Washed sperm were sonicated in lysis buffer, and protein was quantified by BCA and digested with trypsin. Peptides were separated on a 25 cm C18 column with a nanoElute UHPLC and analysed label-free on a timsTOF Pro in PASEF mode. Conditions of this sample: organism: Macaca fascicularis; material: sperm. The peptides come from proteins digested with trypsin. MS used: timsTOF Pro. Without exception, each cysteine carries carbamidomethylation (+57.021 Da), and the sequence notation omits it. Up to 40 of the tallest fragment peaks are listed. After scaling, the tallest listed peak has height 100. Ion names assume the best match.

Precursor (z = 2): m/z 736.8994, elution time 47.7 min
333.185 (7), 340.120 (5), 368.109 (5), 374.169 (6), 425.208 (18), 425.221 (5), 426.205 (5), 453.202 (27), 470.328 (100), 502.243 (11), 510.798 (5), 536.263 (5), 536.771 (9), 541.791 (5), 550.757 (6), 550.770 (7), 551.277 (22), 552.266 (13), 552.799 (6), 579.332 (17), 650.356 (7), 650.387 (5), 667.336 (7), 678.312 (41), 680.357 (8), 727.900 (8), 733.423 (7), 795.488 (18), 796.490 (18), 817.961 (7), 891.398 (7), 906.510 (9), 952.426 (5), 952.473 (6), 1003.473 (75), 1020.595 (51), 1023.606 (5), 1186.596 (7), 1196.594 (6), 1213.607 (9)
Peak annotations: 470.328 y4 | 795.488 y7 +PID | 1020.595 y9 +PQ | 510.798 y9++ | 579.332 y10++ +H | 680.357 y12++ +SD | 453.202 b4 | 678.312 b6 +PQ | 1003.473 b9 +PID | 502.243 b9++ | 550.770 b10++ +P | 1213.607 b11 +L | 906.510 y8-NH3 | 1196.594 b11-NH3 | 425.208 a4 | 727.900 precursor-H2O++ | 340.120 internal SDH | 551.277 internal PQPID | 796.490 y7 isotope
Best candidate: ISDHPQPIDPLLK
Match confidence: 99%
Close rivals: none found
Modified residues: none | Molecular formula: C67H109N17O20 | Cleavages seen: 7 of 12 | Residues the ladder does not order: S2-D3, P5-Q6, P7-D9, L12-K13